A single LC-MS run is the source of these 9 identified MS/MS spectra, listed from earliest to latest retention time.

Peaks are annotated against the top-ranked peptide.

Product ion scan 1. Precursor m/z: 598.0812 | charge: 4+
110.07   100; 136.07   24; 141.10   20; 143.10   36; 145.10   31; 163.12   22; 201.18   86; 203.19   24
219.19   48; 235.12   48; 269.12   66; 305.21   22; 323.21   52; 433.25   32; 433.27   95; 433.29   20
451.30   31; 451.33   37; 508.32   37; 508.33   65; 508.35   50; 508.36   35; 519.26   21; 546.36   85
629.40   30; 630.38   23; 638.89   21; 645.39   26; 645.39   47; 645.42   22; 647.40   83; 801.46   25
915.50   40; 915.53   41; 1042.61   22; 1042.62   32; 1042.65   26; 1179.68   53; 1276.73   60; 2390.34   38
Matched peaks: 110.07 imm(H); 235.12 internal PH; 269.12 internal PGN; 433.27 b1+; 451.33 y1+; 508.35 y2+; 519.26 internal PHGGGL; 546.36 b2+; 629.40 b3-H2O+; 630.38 b3-NH3+; 638.89 y10++; 645.39 y3+; 647.40 b3+; 915.53 b6+; 1042.62 y8+; 1179.68 y9+; 1276.73 y10+
Candidate sequences:
1. (+304.21)-QLTPGNPTPHGGGLIHGK(+304.21): 99%
Precursor neutral mass: 2388.296 Da
Residues whose order the peaks leave open: P4-N6, P7-T8, G11-I15

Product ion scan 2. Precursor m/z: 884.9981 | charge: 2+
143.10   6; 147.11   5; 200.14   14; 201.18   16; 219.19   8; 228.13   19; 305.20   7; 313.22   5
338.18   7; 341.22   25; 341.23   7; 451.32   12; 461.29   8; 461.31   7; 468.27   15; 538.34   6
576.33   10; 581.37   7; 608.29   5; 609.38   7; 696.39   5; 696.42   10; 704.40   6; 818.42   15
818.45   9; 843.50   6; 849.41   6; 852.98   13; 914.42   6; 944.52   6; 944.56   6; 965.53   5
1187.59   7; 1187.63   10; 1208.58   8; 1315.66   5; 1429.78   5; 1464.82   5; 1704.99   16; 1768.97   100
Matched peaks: 451.32 y1+; 468.27 b1+; 581.37 b2+; 609.38 y3+; 1768.97 parent+
Candidate sequences:
1. (+304.21)-YLM(+15.99)FGDISAK(+304.21): 90%
Precursor neutral mass: 1767.982 Da
Residues whose order the peaks leave open: M3-I7, S8-A9

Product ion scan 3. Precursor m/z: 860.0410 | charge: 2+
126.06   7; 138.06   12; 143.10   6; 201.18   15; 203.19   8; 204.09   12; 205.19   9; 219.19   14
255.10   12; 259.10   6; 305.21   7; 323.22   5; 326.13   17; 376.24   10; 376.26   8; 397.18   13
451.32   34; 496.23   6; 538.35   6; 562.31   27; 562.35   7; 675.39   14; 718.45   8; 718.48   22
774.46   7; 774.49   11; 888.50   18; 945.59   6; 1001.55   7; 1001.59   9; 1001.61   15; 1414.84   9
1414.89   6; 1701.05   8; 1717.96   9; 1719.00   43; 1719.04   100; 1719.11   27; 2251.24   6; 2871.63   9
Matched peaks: 305.21 tag ion; 451.32 y1+; 562.31 b3+; 675.39 b4+; 718.48 y4+; 774.46 b5+; 888.50 b6+; 945.59 y6+; 1001.59 b7+
Candidate sequences:
1. (+304.21)-AADLVNLPGIK(+304.21): 99%
Precursor neutral mass: 1718.067 Da
Residues whose order the peaks leave open: A1-D3, P8-I10

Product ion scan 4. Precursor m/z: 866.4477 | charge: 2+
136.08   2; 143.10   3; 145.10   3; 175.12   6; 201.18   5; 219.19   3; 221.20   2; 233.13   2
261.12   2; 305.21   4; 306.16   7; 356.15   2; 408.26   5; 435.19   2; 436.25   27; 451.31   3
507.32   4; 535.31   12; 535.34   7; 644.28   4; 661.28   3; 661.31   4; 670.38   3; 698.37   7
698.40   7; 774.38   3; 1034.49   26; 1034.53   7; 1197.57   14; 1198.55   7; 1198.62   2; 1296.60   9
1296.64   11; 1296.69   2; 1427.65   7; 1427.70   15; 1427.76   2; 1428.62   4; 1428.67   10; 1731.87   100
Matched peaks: 136.08 imm(Y); 175.12 y1+; 306.16 y2+; 408.26 a1+; 435.19 y3+; 436.25 b1+; 507.32 a2+; 535.31 b2+; 644.28 y5-NH3+; 661.31 y5+; 670.38 a3+; 698.37 b3+; 774.38 y6+; 1034.49 y8+; 1197.57 y9+; 1296.64 y10+; 1731.87 parent+
Candidate sequences:
1. (+304.21)-MVYPYLPEEMR: 99%
From protein: Protein TIC 40, chloroplastic (Ahy_A01g004188, A0A445EVK2)
Precursor neutral mass: 1730.881 Da
Residues whose order the peaks leave open: P4-Y5, P7-E8

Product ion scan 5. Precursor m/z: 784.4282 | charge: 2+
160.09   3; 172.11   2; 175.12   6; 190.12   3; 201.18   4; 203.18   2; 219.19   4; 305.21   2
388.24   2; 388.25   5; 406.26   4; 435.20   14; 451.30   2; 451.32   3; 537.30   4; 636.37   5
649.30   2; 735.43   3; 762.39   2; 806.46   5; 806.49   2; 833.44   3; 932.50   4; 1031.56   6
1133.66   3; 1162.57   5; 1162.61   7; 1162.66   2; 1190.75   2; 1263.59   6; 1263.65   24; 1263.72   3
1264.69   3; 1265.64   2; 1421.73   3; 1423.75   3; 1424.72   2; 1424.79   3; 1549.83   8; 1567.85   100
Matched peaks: 175.12 y1+; 406.26 b1+; 435.20 y3+; 537.30 b2+; 636.37 b3+; 649.30 y5+; 735.43 b4+; 762.39 y6+; 806.46 b5+; 932.50 y8+; 1031.56 y9+; 1133.66 b8+; 1162.61 y10+; 1264.69 b9+; 1567.85 parent+
Candidate sequences:
1. (+304.21)-TMVVALVDMER: 99%
Precursor neutral mass: 1566.842 Da
Residues whose order the peaks leave open: V7-D8

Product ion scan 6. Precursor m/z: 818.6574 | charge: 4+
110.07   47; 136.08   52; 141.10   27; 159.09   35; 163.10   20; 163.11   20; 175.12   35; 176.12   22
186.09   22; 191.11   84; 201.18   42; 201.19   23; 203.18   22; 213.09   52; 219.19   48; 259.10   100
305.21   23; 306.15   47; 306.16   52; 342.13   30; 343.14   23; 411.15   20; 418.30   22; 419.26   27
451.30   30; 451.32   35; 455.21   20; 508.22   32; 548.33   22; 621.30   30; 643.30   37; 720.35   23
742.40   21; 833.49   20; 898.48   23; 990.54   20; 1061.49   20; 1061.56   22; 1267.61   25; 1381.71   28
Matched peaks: 110.07 imm(H); 136.08 imm(Y); 175.12 y1+; 305.21 tag ion; 306.16 y2+; 342.13 internal EPD; 418.30 b1+; 508.22 y4+; 621.30 y5+; 643.30 b8++; 898.48 b5+; 1267.61 b8-H2O+
Candidate sequences:
1. (+304.21)-LYEGMYHSLIQGEPDESANLVLSDMR: 90%
Precursor neutral mass: 3270.600 Da
Residues whose order the peaks leave open: Y2-M5, Y6-S8, L9-V21, S23-D24

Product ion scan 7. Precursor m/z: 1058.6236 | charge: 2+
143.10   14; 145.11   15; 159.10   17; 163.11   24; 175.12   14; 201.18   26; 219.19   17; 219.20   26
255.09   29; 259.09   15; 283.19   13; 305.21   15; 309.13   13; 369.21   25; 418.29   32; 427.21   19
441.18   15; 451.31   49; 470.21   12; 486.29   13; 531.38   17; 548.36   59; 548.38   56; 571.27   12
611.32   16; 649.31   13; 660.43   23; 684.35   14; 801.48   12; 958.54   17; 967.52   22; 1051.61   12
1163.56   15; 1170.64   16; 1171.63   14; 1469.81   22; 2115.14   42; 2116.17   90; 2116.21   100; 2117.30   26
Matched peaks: 305.21 tag ion; 418.29 b1+; 451.31 y1+; 531.38 b2+; 548.38 y2+; 660.43 b3+; 1170.64 b7+; 1469.81 b10+; 2116.21 parent+
Candidate sequences:
1. (+304.21)-IIEYFEAIEGVPK(+304.21): 99%
Precursor neutral mass: 2115.233 Da
Residues whose order the peaks leave open: Y4-A7, I8-G10

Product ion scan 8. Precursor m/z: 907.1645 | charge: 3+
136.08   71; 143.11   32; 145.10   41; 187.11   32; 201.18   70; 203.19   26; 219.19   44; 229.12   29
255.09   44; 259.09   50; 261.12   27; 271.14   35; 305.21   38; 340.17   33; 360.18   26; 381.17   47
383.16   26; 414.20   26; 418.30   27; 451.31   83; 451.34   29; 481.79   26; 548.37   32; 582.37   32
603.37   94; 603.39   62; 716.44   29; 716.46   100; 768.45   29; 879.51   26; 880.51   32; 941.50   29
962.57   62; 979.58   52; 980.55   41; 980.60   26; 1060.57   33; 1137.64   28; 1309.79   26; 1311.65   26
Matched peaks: 136.08 imm(Y); 305.21 tag ion; 451.31 y1+; 582.37 y2+; 603.37 b4+; 716.46 b5+; 768.45 y3+; 879.51 b6+; 962.57 b7-H2O+; 1311.65 y8+
Candidate sequences:
1. (+304.21)-AGGIIYTITDVEELGDWMK(+304.21): 90%
Precursor neutral mass: 2718.472 Da
Residues whose order the peaks leave open: A1-I4, T7-V11, E12-D16

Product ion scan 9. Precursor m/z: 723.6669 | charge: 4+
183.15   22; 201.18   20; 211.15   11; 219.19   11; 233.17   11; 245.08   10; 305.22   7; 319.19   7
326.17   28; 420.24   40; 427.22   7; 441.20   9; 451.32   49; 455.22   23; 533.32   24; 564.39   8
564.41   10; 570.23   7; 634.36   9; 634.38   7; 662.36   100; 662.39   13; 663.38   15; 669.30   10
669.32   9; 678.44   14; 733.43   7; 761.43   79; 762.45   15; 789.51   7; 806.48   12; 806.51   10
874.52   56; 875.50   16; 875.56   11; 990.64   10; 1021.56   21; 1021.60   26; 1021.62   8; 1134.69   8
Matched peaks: 245.08 internal DE; 420.24 b1+; 451.32 y1+; 455.22 internal PIDE; 533.32 b2+; 564.41 y2+; 634.36 a3+; 662.36 b3+; 678.44 y3+; 761.43 b4+; 806.51 y4+; 874.52 b5+; 990.64 y6+; 1021.60 b6+; 1134.69 b7+
Candidate sequences:
1. (+304.21)-DLEVLFLVDPIDEVAIQNLK(+304.21): 99%
Precursor neutral mass: 2890.638 Da
Residues whose order the peaks leave open: V8-V14, A15-I16

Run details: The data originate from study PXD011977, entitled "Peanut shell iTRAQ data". The specimen is from Arachis hypogaea. The protease used was trypsin. Measured on TripleTOF 5600.